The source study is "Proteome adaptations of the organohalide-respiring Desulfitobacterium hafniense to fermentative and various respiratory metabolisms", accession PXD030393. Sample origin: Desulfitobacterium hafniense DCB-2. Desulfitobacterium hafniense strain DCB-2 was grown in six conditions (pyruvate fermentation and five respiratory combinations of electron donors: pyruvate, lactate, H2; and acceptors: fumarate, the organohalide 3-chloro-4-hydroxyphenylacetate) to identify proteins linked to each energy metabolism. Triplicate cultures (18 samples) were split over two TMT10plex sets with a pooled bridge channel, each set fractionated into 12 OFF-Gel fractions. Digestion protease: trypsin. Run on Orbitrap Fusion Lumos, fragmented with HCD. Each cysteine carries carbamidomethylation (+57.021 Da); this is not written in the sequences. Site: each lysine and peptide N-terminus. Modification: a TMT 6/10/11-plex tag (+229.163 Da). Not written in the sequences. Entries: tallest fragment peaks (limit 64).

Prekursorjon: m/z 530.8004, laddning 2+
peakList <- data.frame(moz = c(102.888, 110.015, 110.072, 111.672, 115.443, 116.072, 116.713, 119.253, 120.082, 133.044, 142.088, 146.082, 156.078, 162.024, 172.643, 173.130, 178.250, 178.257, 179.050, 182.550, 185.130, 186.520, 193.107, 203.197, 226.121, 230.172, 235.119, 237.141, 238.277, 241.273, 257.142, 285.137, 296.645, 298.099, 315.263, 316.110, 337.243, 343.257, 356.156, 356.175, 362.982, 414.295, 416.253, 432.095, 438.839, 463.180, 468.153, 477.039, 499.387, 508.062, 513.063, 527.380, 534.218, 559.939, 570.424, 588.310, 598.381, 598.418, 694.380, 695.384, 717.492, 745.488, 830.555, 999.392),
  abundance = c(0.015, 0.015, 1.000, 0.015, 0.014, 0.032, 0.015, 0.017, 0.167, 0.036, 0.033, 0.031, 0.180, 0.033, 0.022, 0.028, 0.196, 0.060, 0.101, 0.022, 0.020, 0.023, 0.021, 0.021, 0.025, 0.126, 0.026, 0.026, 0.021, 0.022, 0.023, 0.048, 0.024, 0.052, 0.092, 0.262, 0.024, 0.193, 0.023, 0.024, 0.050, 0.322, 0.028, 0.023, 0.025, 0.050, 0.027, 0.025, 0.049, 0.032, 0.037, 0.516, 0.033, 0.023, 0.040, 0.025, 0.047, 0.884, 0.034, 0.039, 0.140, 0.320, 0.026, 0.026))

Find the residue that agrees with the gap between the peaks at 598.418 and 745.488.
Difference 147.070, in line with phenylalanine (F) (residue mass 147.068).

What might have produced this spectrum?
IALAFHC (confident, 99%)

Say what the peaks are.
  179.050 y1 +C
  316.110 y2 +H
  463.180 y3 +F
  534.218 y4 +A
  343.257 b1 +I
  414.295 b2 +A
  527.380 b3 +L
  598.418 b4 +A
  745.488 b5 +F
  298.099 y2-18
  315.263 a1
  499.387 a3
  570.424 a4
  717.492 a5
  185.130 internal AL
  257.142 internal FH-28
  285.137 internal FH
  356.175 internal AFH
  110.072 imm. H
  120.082 imm. F
  133.044 imm. C(cam)
  230.172 intact tag

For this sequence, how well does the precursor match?
Calculated m/z: 530.7942; error: +11.7 ppm.

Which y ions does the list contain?
y1, y2, y3 and y4.